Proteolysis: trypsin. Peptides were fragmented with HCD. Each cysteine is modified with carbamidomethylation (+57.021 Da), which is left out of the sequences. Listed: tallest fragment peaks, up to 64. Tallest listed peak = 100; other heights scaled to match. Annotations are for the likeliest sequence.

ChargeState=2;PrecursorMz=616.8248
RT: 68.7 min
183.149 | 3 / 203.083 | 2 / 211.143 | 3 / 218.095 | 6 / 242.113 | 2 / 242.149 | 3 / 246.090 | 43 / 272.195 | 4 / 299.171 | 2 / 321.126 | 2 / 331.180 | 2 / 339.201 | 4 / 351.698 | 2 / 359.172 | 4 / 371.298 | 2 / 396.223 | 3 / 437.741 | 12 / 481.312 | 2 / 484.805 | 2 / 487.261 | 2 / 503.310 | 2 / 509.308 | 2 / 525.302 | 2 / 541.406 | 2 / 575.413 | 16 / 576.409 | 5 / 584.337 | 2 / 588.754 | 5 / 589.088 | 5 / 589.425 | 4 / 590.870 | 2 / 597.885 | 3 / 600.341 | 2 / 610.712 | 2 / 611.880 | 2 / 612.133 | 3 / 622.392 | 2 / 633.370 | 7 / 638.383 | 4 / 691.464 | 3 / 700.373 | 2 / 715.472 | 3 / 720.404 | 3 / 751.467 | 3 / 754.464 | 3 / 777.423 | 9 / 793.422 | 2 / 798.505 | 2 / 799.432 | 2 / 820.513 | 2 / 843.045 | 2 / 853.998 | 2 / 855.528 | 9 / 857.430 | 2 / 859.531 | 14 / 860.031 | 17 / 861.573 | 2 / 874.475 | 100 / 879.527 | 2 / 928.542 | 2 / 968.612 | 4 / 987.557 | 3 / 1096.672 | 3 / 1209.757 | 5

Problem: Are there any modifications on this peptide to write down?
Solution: Yes. To report: carbamylation on the N-terminus.

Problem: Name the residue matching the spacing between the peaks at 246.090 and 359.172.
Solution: Observed difference: 113.082. Matching residue: leucine or isoleucine (L/I). Residue mass: 113.084.

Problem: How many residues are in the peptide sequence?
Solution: It has 11 residues.

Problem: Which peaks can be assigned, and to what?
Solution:
633.370,y5
720.404,y6 +S
777.423,y7 +G
874.475,y8 +P
437.741,y8++
987.557,y9 +L
246.090,b2 +[+43.0058]-AM
359.172,b3 +L
351.698,y6-H2O++
218.095,a2
331.180,a3
183.149,int(LP-CO)
211.143,int(LP)
242.113,int(PGS)

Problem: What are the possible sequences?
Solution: [+43.0058]-AMLPGSPLFTR (0.99)